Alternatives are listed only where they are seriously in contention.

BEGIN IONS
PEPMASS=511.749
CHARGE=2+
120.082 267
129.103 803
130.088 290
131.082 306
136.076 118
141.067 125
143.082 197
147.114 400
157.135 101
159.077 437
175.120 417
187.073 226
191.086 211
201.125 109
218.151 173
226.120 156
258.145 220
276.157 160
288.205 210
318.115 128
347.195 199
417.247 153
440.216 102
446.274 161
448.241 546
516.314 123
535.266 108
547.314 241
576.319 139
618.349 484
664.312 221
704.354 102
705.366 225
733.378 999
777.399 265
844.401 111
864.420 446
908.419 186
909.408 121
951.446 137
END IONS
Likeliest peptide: ASMDAVTAEK
Certainty: confident
Mods: none | Theoretical neutral mass: 1021.4750 Da | Bond coverage: 9 of 9 | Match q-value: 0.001 | Neutral mass: 1021.483 Da | Cleavage: one end was not made by the enzyme | Order not shown by the fragments: none
Marked peaks:
- y7, 733.378
- y1-H2O, 129.103
- y4, 448.241
- y6, 618.349
- y8, 864.420
- b2, 159.077
- y1, 147.114
- a2, 131.082
- y1-NH3, 130.088
- y5, 547.314
- int(DA), 187.073
- y2-H2O, 258.145
- y3, 347.195
- y2, 276.157
- y9, 951.446
- int(MDA), 318.115
- b2-H2O, 141.067
- int(VT), 201.125

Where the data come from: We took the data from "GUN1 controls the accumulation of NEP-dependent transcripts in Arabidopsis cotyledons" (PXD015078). Organism(s): Arabidopsis thaliana. Experimental condition: strain: Col-0; genotype: wild type; material: seedlings (cotyledons); treatment: lincomycin; time: 6 days after sowing; extract: soluble protein fraction. The digesting enzyme was trypsin. The experiment used Q Exactive as its mass spectrometer.